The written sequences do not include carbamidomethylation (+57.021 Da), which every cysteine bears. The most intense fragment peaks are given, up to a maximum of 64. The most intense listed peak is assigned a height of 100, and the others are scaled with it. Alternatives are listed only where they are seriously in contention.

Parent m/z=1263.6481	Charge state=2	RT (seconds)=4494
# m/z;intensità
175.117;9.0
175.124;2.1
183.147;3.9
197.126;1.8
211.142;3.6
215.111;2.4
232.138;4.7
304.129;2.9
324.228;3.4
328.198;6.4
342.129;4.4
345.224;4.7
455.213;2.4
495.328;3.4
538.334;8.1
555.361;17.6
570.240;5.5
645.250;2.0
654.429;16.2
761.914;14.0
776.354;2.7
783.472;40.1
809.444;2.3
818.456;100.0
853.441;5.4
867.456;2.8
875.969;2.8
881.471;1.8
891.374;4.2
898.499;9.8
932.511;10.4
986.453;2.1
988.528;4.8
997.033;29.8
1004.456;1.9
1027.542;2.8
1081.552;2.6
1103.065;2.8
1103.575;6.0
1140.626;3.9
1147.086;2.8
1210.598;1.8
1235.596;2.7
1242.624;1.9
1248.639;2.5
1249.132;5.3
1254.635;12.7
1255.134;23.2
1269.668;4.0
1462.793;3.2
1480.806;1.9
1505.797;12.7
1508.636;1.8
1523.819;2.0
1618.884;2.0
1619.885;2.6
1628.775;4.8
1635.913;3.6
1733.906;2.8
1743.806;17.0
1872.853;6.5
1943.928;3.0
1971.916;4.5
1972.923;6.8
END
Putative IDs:
- FSSPDEIDLPRELEDEVPILGR | almost certain
Monoisotopic mass: 2525.2649 Da
Mass error: +6.6 ppm
Share of listed intensity explained: 91%
Protein: Transport and Golgi organization protein 1 homolog (MIA3, Q5JRA6)
Location: 632-653
Species: Homo sapiens
Stretches of unproven order: F1-S3, P4-D5, P10-R11, P18-I19
Peak annotations:
175.12: y1+
232.14: y2+
345.22: y3+
555.36: y5+
654.43: y6+
783.47: y7+
898.50: y8+
1027.54: y9+
1140.63: y10+
1269.67: y11+
761.91: y13++
1635.91: y14+
818.46: y14++
875.97: y15++
932.51: y16++
997.03: y17++
1103.07: y19++
891.37: b8+
1004.46: b9+
1628.78: b14+
1743.81: b15+
1872.85: b16+
1971.92: b17+
986.45: b17++
215.11: y2-NH3+
328.20: y3-NH3+
538.33: y5-NH3+
881.47: y8-NH3+
1505.80: y13-NH3+
1618.88: y14-NH3+
809.44: y14-H2O++
1733.91: y15-NH3+
867.46: y15-NH3++
988.53: y17-NH3++
304.13: b3-H2O+
645.25: b6-H2O+
1943.93: a17+
1254.64: prec-H2O++
1255.13: prec-NH3++
197.13: internal VP
211.14: internal LP
324.23: internal PIL
342.13: internal PDE
455.21: internal PDEI
570.24: internal PDEID
1103.58: y19++ isotope
1619.89: y14-NH3+ isotope
1972.92: b17+ isotope

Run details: Species sampled: Homo sapiens. Proteolysis: trypsin. The spectra were recorded with HCD fragmentation.